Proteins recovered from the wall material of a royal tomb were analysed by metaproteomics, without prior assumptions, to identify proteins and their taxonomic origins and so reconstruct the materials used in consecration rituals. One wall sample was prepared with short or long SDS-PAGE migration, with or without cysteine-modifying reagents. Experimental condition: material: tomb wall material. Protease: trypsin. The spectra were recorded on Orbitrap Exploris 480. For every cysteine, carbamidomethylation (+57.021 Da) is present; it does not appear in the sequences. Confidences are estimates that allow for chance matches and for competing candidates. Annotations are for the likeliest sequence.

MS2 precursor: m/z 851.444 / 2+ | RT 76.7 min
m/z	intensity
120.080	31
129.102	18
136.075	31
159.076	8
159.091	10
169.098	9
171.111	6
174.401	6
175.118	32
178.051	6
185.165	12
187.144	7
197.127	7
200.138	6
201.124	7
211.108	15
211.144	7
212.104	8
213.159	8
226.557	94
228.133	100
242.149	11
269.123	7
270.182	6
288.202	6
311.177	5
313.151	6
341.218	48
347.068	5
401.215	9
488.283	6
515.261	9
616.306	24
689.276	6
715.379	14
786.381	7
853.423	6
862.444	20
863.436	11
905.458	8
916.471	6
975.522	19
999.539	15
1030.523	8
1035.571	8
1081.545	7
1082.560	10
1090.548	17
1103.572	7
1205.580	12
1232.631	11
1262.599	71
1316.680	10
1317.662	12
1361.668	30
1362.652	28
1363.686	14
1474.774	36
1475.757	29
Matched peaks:
120.08,F immonium
175.12,y_1
185.17,int(LV-CO)
200.14,a_2
201.12,int(VT)
211.11,b_2-NH3
212.10,int(NP)
213.16,int(LV)
228.13,b_2
242.15,int(QL)
270.18,int(LVG)
313.15,int(TNP)
341.22,b_3
401.22,y_3
515.26,y_4
616.31,y_5
715.38,y_6
862.44,y_7
975.52,y_8
1090.55,y_9
1205.58,y_10
1262.60,y_11
1361.67,y_12
1474.77,y_13
Putative peptide: VQLVGDDLFVTNPER (confidence 0.65); else VQIVGDDIFVTNPER (confidence 0.25); else VQIVGDDLFVTNPER (confidence 0.10)
Leucine and isoleucine cannot be told apart here.